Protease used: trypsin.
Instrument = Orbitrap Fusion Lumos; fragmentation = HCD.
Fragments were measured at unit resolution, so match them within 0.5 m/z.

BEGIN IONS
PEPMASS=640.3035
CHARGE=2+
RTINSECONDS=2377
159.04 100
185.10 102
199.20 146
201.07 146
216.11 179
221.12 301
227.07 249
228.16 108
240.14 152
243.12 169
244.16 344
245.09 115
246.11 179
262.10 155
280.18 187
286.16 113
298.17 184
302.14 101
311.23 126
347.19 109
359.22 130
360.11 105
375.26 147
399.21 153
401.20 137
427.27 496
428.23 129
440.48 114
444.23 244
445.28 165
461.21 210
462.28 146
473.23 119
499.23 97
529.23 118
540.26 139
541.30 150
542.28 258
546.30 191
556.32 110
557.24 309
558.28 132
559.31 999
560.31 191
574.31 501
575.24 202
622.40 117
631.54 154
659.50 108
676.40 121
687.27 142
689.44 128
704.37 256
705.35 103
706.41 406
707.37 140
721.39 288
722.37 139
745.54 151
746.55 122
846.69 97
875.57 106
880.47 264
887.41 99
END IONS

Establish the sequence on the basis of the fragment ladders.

Neutral precursor mass: 1278.592 Da, from m/z 640.3035 at charge 2+.

Beginning at water plus a proton (19.018), read the y ions from the C-terminus:
y2 262.10: +243.08 = a gap, perhaps D + K/Q, or E + N, or G + W, or R + S
y3 375.26: +113.16 = L/I
y4 462.28: +87.02 = S
y5 559.31: +97.03 = P
y6 706.41: +147.10 = F
From the final y ion to the full peptide (MH+): 573.19 = unidentified residues

b series, N-terminal end first, starting from the mass of a proton (1.007):
b2 216.11: +215.10 = a gap, perhaps K/Q + S, or N + T
b3 347.19: +131.08 = M
b4 461.21: +114.02 = N
b5 574.31: +113.10 = L/I
b6 721.39: +147.08 = F

What the steps support is [215.10 Da]MNLFPSL[243.08 Da]; they leave the rest open. Read L as L or I.

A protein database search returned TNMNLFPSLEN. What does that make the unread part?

- TN: calculated 215.091, observed 215.10
- EN: calculated 243.086, observed 243.08
Total: 1278.591 Da calculated, 1278.592 Da from the precursor.

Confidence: almost certain
Fragment matches: 262.10 [y2], 375.26 [y3], 462.28 [y4], 559.31 [y5], 706.41 [y6], 216.11 [b2], 347.19 [b3], 461.21 [b4], 574.31 [b5], 721.39 [b6], 244.16 [y2-18], 541.30 [y5-18], 542.28 [y5-17], 199.20 [b2-17], 556.32 [b5-18], 557.24 [b5-17], 704.37 [b6-17], 887.41 [b8-18], 444.23 [b4-17 or y4-18], 631.54 [prec-18^2], 558.28 [b5-17 iso1], 560.31 [y5 iso1], 575.24 [b5 iso1], 705.35 [b6-17 iso1], 707.37 [y6 iso1], 722.37 [b6 iso1]